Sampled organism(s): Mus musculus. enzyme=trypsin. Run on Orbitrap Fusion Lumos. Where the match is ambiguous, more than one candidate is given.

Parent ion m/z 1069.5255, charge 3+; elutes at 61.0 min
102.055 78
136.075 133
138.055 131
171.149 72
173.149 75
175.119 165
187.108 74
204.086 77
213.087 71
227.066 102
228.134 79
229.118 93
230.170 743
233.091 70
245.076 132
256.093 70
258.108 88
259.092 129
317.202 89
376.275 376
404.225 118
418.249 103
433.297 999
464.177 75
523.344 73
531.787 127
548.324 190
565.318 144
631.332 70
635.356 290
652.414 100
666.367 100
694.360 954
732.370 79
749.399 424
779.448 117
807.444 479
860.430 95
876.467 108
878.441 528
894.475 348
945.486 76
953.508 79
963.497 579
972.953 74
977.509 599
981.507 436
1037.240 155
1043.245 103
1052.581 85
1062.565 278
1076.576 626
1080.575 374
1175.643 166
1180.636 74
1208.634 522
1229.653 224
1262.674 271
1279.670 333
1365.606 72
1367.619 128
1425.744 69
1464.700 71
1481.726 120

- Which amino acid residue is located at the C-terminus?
  K (lysine).

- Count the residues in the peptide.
  The peptide has 26 residues.

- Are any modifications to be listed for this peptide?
  Yes, specifically a TMT 6/10/11-plex tag on the N-terminus and a TMT 6/10/11-plex tag on K26.

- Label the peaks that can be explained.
  376.275 y1 +K(+229.16) | 433.297 y2 +G | 548.324 y3 +D | 635.356 y4 +S | 749.399 y5 +N | 878.441 y6 +E | 977.509 y7 +V | 1076.576 y8 +V | 1175.643 y9 +V | 1262.674 y10 +S | 1425.744 y11 +Y | 317.202 b1 +(+229.16)-S | 418.249 b2 +T | 565.318 b3 +F | 694.360 b4 +E | 807.444 b5 +I | 894.475 b6 +S | 981.507 b7 +S | 1080.575 b8 +V | 1208.634 b9 +Q | 1279.670 b10 +A | 1481.726 b12 +SD | 732.370 y5-NH3 | 860.430 y6-H2O | 876.467 b6-H2O | 963.497 b7-H2O | 1062.565 b8-H2O | 1464.700 b12-NH3 | 666.367 a4 | 779.448 a5 | 953.508 a7 | 1052.581 a8 | 1180.636 a9 | 187.108 int SV | 227.066 int DE-H2O | 228.134 int VQ | 229.118 int VE | 245.076 int DE | 464.177 int EGNY | 102.055 Imm-E | 136.075 Imm-Y | 230.170 cleaved tag

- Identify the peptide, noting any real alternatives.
  (+229.16)-STFEISSVQASDEGNYSVVVENSDGK(+229.16)
Estimated probability: 99%
Alternative assignments: none close

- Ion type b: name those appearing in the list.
  b1, b2, b3, b4, b5, b6, b7, b8, b9, b10 and b12.

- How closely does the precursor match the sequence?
  Computed m/z 1069.5296, giving -3.8 ppm error.

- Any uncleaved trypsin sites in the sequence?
  There are none.